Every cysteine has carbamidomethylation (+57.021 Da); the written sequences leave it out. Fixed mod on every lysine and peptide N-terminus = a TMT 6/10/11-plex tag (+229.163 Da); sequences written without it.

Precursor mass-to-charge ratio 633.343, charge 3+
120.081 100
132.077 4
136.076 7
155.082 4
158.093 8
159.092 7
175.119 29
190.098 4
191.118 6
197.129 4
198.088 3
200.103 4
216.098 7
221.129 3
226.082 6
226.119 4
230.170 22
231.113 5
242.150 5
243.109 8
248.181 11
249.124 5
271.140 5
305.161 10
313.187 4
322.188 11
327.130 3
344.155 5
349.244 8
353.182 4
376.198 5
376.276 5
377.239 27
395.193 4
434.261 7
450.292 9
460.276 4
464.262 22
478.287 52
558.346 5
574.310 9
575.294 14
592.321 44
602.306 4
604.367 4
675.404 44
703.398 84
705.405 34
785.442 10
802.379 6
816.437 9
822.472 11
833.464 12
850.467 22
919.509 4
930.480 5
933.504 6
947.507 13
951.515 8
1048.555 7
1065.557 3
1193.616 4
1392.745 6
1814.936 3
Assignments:
175.12 y1
322.19 y2
464.26 y4
592.32 y5
705.41 y6
833.46 y7
947.51 y8
1048.56 y9
377.24 b1
478.29 b2
703.40 b5
850.47 b6
951.52 b7
1065.56 b8
1193.62 b9
158.09 y1-NH3
305.16 y2-NH3
376.20 y3-NH3
575.29 y5-NH3
816.44 y7-NH3
930.48 y8-NH3
460.28 b2-H2O
933.50 b7-H2O
349.24 a1
450.29 a2
675.40 a5
822.47 a6
155.08 internal-PG
198.09 internal-TN-H2O
200.10 internal-QA
216.10 internal-TN
221.13 internal-FT-CO
226.12 internal-PGA
231.11 internal-FT-H2O
242.15 internal-QI
243.11 internal-NQ
249.12 internal-FT
271.14 internal-QAA
313.19 internal-IQA
344.16 internal-TNQ
120.08 Imm-F
230.17 intact tag
Potential peptides:
1. FTPGAFTNQIQAAFR - confident
Theoretical neutral mass: 1897.0049 Da
Intensity explained: 85%
Backbone bonds with an ion: 11 of 14
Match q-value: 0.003
Order taken from the database: P3-A5

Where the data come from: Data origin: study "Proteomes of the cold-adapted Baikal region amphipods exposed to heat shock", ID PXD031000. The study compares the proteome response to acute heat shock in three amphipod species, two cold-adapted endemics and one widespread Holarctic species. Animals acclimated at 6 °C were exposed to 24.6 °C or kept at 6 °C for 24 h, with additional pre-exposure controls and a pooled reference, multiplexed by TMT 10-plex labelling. Conditions of this sample: organism: Eulimnogammarus verrucosus; material: whole body; mixed conditions: heat shock (24.6 °C, 24 h), control 6 °C before and after exposition, pooled reference. Proteins were cut into peptides with trypsin. Note that the instrument was Q Exactive. Peaks come from MaxQuant's processed lists, in which most multiply charged fragments are given as 1+.